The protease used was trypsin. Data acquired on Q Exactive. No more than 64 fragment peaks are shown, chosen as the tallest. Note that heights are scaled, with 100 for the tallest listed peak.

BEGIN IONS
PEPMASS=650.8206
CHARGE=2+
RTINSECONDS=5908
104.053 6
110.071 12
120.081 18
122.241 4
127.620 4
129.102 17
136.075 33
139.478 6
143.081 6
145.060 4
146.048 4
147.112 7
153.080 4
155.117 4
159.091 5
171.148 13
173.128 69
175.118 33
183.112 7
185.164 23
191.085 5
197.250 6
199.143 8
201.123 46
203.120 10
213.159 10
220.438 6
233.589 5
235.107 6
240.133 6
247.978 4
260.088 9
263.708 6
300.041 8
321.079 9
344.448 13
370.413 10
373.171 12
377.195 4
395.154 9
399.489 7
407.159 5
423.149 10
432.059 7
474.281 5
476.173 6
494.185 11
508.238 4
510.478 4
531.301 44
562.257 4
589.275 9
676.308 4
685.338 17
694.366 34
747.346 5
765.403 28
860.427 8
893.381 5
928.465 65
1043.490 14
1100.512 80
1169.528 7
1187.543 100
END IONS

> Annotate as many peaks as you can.
m/z 175.118: y1+ +R
m/z 474.281: y3+ +WL
m/z 531.301: y4+ +G
m/z 694.366: y5+ +Y
m/z 765.403: y6+ +A
m/z 928.465: y7+ +Y
m/z 1043.490: y8+ +D
m/z 1100.512: y9+ +G
m/z 1187.543: y10+ +S
m/z 201.123: b2+ +IS
m/z 373.171: b4+ +GD
m/z 1169.528: y10-H2O+
m/z 183.112: b2-H2O+
m/z 240.133: b3-H2O+
m/z 173.128: a2+
m/z 145.060: SG internal
m/z 235.107: YA internal
m/z 260.088: SGD internal
m/z 423.149: SGDY internal
m/z 136.075: immonium Y
m/z 159.091: immonium W

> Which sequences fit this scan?
1. ISGDYAYGWLR [99%]